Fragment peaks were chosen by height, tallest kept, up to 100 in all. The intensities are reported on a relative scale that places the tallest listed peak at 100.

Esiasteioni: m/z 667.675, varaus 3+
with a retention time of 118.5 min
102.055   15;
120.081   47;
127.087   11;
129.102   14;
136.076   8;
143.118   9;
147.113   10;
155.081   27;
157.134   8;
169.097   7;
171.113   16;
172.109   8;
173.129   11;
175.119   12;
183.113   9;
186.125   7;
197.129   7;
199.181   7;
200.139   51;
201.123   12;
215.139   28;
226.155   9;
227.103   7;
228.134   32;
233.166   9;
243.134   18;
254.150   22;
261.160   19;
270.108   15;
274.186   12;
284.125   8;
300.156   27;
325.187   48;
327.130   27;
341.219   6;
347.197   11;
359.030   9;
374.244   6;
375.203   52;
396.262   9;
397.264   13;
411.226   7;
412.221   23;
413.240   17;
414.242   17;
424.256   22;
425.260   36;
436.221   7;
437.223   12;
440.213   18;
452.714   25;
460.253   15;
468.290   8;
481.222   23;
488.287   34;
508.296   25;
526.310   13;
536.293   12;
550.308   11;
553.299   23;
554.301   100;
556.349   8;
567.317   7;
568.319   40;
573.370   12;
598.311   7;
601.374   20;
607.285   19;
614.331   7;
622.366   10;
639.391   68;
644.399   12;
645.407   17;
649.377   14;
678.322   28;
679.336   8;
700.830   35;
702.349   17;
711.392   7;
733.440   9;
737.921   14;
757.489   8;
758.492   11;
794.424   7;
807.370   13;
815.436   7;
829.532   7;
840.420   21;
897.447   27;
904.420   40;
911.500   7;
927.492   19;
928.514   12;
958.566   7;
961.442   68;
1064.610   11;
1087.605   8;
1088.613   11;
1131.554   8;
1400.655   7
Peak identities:
m/z 175.119: y1 +R
m/z 274.186: y2 +V
m/z 460.253: y4 +GE
m/z 607.285: y5 +M(ox)
m/z 678.322: y6 +A
m/z 807.370: y7 +E
m/z 904.420: y8 +P
m/z 452.714: y8++
m/z 961.442: y9 +G
m/z 481.222: y9++
m/z 1131.554: y11 +GI
m/z 1400.655: y14 +PGD
m/z 700.830: y14++
m/z 228.134: b2 +NL
m/z 375.203: b3 +F
m/z 488.287: b4 +L
m/z 601.374: b5 +L
m/z 927.492: b9
m/z 840.420: y8-CH4SO
m/z 897.447: y9-CH4SO
m/z 200.139: a2
m/z 270.108: internal-PGD
m/z 284.125: internal-GPE
m/z 325.187: internal-GIGP
m/z 327.130: internal-PGDG
m/z 374.244: internal-LFL
m/z 440.213: internal-PGDGI
m/z 102.055: imm. E
m/z 120.081: imm. F
Peptide call: NLFLLPGDGIGPEAM(ox)GEVR
Probability: 99%
Other contenders: none in contention
Observed mass: 2000.003 Da | Order not shown by the fragments: N1-L2, P6-D8, G16-E17

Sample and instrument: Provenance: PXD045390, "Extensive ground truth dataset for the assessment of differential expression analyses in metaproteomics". Proteins were cut into peptides with trypsin. Acquisition details: instrument Orbitrap Exploris 480, fragmentation HCD.